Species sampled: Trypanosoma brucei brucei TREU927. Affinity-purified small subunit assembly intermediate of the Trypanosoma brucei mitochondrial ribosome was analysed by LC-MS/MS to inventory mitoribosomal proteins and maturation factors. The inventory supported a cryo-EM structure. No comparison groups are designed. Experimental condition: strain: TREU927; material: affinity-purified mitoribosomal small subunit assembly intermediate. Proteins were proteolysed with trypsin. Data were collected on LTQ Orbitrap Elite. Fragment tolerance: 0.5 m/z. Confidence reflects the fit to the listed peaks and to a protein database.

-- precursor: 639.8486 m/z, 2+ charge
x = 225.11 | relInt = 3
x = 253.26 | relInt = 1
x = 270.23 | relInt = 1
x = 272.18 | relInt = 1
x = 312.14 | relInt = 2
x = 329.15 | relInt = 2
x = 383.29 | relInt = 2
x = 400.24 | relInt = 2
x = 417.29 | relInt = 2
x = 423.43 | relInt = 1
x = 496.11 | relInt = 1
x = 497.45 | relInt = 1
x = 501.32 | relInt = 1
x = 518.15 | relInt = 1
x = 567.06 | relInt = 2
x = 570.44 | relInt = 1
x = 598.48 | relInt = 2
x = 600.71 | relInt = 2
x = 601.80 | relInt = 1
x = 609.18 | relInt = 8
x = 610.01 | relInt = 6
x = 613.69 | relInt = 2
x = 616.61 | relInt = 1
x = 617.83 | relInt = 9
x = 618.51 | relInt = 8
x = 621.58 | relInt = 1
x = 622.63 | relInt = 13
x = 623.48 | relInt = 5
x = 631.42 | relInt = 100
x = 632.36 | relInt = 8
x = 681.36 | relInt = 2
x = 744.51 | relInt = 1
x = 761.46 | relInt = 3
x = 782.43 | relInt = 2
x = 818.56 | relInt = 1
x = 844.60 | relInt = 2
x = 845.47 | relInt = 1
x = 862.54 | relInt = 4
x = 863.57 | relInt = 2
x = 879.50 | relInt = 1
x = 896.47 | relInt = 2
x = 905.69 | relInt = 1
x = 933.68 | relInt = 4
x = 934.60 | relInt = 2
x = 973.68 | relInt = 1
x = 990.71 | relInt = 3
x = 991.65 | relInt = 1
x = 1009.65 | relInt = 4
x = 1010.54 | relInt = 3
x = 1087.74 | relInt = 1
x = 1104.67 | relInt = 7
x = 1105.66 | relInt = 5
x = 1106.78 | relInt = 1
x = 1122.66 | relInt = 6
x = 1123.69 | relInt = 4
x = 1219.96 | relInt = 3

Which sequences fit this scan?
* RILNTYTAGNR, probability 99%

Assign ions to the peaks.
1122.66,y10
1009.65,y9
862.54,b7
933.68,b8
1123.69,y10 iso1
1010.54,y9 iso1
761.46,b6
990.71,b9
383.29,b3
934.60,b8 iso1
863.57,b7 iso1

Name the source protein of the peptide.
Uncharacterized protein (Tb10.406.0510, Q389T7), residues 215 to 225.

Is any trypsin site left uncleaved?
No cut occurred after R1, so the count is 1.

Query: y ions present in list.
y9 and y10.

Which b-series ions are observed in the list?
b3, b6, b7, b8 and b9.